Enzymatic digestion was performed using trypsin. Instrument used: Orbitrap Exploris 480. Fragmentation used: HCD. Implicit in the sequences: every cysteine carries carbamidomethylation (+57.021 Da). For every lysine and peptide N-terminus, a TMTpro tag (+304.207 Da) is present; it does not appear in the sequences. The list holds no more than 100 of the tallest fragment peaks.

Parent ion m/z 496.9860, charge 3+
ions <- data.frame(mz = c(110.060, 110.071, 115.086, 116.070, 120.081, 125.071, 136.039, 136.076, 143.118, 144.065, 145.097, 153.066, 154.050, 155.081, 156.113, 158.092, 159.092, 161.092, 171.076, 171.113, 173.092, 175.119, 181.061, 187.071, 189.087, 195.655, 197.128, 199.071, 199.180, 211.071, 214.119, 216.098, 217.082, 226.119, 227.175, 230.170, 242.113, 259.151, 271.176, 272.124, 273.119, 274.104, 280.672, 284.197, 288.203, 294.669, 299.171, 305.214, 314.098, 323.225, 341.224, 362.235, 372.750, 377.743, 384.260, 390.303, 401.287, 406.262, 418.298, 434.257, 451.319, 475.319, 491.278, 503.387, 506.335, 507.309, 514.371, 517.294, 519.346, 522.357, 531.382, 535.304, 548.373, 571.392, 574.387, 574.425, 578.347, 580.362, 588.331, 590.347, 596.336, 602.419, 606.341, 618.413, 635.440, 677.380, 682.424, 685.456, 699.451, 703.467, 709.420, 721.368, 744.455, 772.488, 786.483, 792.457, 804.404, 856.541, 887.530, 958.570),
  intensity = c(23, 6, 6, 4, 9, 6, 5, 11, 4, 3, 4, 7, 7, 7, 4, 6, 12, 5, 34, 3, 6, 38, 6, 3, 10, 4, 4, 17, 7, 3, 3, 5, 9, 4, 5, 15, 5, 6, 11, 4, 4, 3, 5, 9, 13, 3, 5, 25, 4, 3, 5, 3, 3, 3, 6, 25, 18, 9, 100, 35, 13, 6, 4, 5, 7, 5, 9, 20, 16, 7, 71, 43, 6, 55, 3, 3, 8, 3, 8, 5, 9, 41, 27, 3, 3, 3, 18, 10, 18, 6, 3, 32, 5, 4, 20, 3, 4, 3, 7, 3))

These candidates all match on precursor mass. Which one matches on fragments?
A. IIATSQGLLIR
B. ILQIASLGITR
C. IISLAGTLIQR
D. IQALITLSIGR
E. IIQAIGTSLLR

A, which is IIATSQGLLIR. The number of matched b and y ions is 13 for A, 4 for B, 5 for C, 2 for D and 6 for E.

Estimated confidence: 99%
Fragment assignments: 143.118 = int GL-CO | 145.097 = int AT-CO | 155.081 = int AT-H2O | 158.092 = y1-NH3+ | 161.092 = int TS-CO | 171.076 = int TS-H2O | 171.113 = int GL | 173.092 = int AT | 175.119 = y1+ | 189.087 = int TS | 199.180 = int LL-CO | 216.098 = int SQ | 227.175 = int LL | 271.176 = y2-NH3+ | 273.119 = int SQG | 284.197 = int GLL | 288.203 = y2+ | 299.171 = int QGL | 305.214 = whole tag | 384.260 = y3-NH3+ | 390.303 = a1+ | 401.287 = y3+ | 418.298 = b1+ | 503.387 = a2+ | 514.371 = y4+ | 531.382 = b2+ | 571.392 = y5+ | 574.425 = a3+ | 602.419 = b3+ | 682.424 = y6-NH3+ | 685.456 = b4-H2O+ | 699.451 = y6+ | 703.467 = b4+ | 772.488 = b5-H2O+ | 786.483 = y7+ | 887.530 = y8+ | 958.570 = y9+